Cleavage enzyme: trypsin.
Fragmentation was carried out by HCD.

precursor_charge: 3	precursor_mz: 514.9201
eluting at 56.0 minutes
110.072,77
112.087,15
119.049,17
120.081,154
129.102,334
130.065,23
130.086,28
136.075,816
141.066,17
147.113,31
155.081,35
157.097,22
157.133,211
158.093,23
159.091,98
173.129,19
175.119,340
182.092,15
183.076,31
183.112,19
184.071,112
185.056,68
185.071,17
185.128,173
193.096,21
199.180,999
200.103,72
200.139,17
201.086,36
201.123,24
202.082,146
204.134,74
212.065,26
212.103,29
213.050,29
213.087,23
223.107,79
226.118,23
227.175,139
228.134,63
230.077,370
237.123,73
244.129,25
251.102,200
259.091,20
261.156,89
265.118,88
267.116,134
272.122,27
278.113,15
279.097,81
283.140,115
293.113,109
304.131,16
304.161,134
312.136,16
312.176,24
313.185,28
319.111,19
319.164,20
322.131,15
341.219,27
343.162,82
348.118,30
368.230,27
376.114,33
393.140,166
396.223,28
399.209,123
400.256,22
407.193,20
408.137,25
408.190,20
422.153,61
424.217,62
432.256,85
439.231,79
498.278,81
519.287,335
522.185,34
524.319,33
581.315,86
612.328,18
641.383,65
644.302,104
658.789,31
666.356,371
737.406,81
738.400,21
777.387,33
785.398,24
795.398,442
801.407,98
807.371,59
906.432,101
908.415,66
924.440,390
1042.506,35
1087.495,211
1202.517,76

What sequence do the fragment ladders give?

Precursor m/z 514.9201 at 3+ works out to 1541.738 Da neutral mass.

The y series goes from the C-terminus, and its starting value is water plus a proton (19.018):
y1 175.119: +156.101 = R
y2 304.161: +129.042 = E
y3 432.256: +128.095 = K
y4 519.287: +87.031 = S
y5 666.356: +147.069 = F
y6 795.398: +129.042 = E
y7 924.440: +129.042 = E
y8 1087.495: +163.055 = Y
Whole peptide (MH+) minus the last y ion: 455.25 = a gap, left open

b-ion ladder, read starting at the N-terminus, from a single proton (1.007):
b2 227.175: +226.168 = a mass that would fit L/I + L/I
b3 341.219: +114.044 = N

The complement of y 1087.495 lies 115.04 from b 341.219: D

These singly charged ions give only part of the sequence: [gap 226.168]NDYEEFSKER.

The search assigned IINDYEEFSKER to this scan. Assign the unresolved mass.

- II: calculated 226.168, observed 226.168
The whole peptide comes to 1541.736 Da, against 1541.738 measured.

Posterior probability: 99%
Identified fragments:
y1 175.119
y2 304.161
y3 432.256
y4 519.287
y5 666.356
y6 795.398
y7 924.440
y8 1087.495
y10²⁺ 658.789
b2 227.175
b3 341.219
y1-NH3 158.093
y6-H2O 777.387
y7-H2O 906.432
a2 199.180
int. IN-CO 200.139
int. ND-CO 202.082
int. IN 228.134
int. ND 230.077
int. DY-CO 251.102
int. EE 259.091
int. YE-CO 265.118
int. DY 279.097
int. YE 293.113
int. IND 343.162
int. NDY 393.140
int. DYE 408.137
int. YEE 422.153
int. NDYE 522.185
Imm-R-NH3 112.087
Imm-F 120.081
Imm-Y 136.075